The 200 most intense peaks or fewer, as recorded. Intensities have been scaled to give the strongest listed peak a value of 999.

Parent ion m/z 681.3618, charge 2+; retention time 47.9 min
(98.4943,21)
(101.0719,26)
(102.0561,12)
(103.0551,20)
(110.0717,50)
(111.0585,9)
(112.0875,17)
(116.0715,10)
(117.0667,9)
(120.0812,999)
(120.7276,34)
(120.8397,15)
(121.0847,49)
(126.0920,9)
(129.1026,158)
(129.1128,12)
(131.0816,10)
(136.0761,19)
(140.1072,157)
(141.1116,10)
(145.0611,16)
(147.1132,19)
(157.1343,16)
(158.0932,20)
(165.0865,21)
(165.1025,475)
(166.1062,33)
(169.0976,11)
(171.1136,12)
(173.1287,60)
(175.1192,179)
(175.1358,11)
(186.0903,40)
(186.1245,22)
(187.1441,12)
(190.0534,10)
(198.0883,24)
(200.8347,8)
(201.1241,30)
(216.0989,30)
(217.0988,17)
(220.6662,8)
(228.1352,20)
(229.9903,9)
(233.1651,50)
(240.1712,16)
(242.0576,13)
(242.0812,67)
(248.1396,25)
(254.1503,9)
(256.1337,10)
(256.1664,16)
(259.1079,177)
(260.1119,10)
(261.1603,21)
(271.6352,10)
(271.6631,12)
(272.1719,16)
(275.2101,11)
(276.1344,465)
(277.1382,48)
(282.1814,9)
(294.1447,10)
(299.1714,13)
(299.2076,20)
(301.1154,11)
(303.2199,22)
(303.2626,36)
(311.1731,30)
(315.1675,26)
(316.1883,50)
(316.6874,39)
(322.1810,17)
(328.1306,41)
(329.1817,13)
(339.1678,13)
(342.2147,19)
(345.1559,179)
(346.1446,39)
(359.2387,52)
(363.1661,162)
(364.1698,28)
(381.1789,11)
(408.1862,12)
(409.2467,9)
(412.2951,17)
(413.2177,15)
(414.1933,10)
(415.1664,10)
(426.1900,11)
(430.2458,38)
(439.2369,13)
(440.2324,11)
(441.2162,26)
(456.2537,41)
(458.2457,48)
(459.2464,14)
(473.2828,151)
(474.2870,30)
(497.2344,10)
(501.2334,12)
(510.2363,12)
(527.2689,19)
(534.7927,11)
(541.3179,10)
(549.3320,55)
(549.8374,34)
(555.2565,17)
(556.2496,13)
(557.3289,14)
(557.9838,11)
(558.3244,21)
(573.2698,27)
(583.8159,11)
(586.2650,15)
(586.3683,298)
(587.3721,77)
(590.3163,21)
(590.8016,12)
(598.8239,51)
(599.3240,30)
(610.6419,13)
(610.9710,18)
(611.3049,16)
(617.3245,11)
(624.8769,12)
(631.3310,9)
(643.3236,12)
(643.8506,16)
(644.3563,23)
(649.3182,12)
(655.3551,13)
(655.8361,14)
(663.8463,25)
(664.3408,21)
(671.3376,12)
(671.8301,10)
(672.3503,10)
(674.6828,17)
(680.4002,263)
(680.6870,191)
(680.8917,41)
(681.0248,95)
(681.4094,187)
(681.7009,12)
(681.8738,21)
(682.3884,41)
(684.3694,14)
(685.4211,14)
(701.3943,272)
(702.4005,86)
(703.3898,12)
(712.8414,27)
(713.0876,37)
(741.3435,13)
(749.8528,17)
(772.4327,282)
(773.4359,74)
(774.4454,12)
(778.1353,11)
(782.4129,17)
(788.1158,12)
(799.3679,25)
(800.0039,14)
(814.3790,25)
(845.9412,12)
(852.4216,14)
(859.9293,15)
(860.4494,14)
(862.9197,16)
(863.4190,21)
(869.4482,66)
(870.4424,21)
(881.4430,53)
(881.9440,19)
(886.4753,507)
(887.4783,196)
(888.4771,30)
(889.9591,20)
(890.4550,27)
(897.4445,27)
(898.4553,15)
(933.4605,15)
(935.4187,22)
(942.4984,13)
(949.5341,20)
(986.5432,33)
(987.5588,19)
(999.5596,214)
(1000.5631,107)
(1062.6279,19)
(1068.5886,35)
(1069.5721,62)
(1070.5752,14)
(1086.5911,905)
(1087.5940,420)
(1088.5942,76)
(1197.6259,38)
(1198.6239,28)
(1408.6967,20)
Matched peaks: 175.1192 -> y1, 359.2387 -> y2, 473.2828 -> y3, 586.3683 -> y4, 701.3943 -> y5, 772.4327 -> y6, 886.4753 -> y7, 999.5596 -> y8, 1086.5911 -> y9, 276.1344 -> b2, 363.1661 -> b3, 158.0932 -> y1-NH3, 342.2147 -> y2-NH3, 456.2537 -> y3-NH3, 684.3694 -> y5-NH3, 869.4482 -> y7-NH3, 1068.5886 -> y9-H2O, 1069.5721 -> y9-NH3, 534.7927 -> y9-H2O 2+, 1197.6259 -> y10-NH3, 598.8239 -> y10-H2O 2+, 259.1079 -> b2-NH3, 345.1559 -> b3-H2O, 573.2698 -> b5-NH3, 643.3236 -> b6-H2O, 248.1396 -> a2, 173.1287 -> internal SL-CO, 198.0883 -> internal QS-H2O, 201.1241 -> internal SL, 216.0989 -> internal QS, 228.1352 -> internal LN, 299.1714 -> internal NK[+56.0262], 301.1154 -> internal NAD, 311.1731 -> internal QSL-H2O, 315.1675 -> internal SLN, 329.1817 -> internal QSL, 101.0719 -> imm. Q, 112.0875 -> imm. R-NH3, 120.0812 -> imm. F, 129.1128 -> imm. R, 121.0847 -> imm. F isotope, 260.1119 -> b2-NH3 isotope, 277.1382 -> b2 isotope, 364.1698 -> b3 isotope, 474.2870 -> y3 isotope, 587.3721 -> y4 isotope, 599.3240 -> y10-H2O 2+ isotope, 702.4005 -> y5 isotope, 773.4359 -> y6 isotope, 774.4454 -> y6 2nd isotope, 887.4783 -> y7 isotope, 888.4771 -> y7 2nd isotope, 1000.5631 -> y8 isotope, 1070.5752 -> y9-NH3 isotope, 1087.5940 -> y9 isotope, 1088.5942 -> y9 2nd isotope, 1198.6239 -> y10-NH3 isotope
Best match: FQSLNADINK[+56.0262]R (confidence 0.90)
Bond coverage: 9 of 10; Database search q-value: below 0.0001; Source protein: Leukocyte elastase inhibitor (SERPINB1, P30740); Location: 70-80; Protein's organism: Homo sapiens

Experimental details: Source organism: Homo sapiens. Sample conditions: strain: U2OS; material: cells (histone gel bands from total extract). Enzyme used for proteolysis: trypsin. The spectra come from Q Exactive HF, and fragmentation was by HCD.